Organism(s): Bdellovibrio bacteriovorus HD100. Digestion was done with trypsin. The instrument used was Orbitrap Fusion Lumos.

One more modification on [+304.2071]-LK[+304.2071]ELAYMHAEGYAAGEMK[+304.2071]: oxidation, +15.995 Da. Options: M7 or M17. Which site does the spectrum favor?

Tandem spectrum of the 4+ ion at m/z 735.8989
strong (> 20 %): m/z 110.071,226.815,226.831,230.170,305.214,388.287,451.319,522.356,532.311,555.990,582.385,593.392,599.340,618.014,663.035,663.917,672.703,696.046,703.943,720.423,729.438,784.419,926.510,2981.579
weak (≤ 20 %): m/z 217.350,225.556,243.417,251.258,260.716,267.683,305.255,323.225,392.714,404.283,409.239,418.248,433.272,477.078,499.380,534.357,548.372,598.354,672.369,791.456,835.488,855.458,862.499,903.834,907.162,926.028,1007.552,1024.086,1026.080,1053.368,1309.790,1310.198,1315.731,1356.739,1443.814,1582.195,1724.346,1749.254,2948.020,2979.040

The peptide is [+304.2071]-LK[+304.2071]ELAYMHAEGYAAGEM[+15.9949]K[+304.2071]; the site is M17. A fit to b8+++ at 532.311, b11+++ at 618.014 and b7++ at 729.438 is obtained with M17 and not with M7.

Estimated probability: 0.99
Interpreted peaks: 451.32 y1, 598.35 y2, 784.42 y4, 392.71 y4++, 855.46 y5, 582.39 b5++, 663.92 b6++, 729.44 b7++, 532.31 b8+++, 555.99 b9+++, 618.01 b11+++, 672.37 b12+++, 696.05 b13+++, 534.36 y2-CH4SO, 720.42 y4-CH4SO, 791.46 y5-CH4SO, 862.50 y6-CH4SO, 1309.79 b6-NH3, 110.07 imm H, 305.21 cleaved tag, 672.70 b12+++ 13C